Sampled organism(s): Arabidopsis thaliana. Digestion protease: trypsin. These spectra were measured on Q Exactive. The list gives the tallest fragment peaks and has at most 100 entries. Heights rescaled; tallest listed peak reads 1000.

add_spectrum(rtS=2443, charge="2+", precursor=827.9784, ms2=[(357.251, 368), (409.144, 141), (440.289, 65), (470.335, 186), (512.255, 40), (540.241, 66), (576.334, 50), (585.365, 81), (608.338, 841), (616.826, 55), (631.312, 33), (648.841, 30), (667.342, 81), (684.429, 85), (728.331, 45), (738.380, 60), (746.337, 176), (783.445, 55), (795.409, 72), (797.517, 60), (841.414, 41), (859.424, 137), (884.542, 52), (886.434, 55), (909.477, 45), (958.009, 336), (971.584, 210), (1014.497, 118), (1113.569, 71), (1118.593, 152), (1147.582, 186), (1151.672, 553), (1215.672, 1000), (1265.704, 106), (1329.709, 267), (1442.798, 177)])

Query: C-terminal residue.
Lysine, symbol K.

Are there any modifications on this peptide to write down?
Yes. Reportable: oxidation on M6.

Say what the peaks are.
357.25 (y3), 440.29 (b4), 470.34 (y4), 585.37 (y5), 608.34 (y11^2+), 631.31 (internal PM(ox)SSLV), 667.34 (b6-NH3), 684.43 (y6), 797.52 (y7), 841.41 (b8-NH3), 884.54 (y8), 971.58 (y9), 1151.67 (y11-CH4SO), 1215.67 (y11), 1329.71 (y12), 1442.80 (y13)

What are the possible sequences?
1. IVLNPM(ox)SSLVDIPLK, secure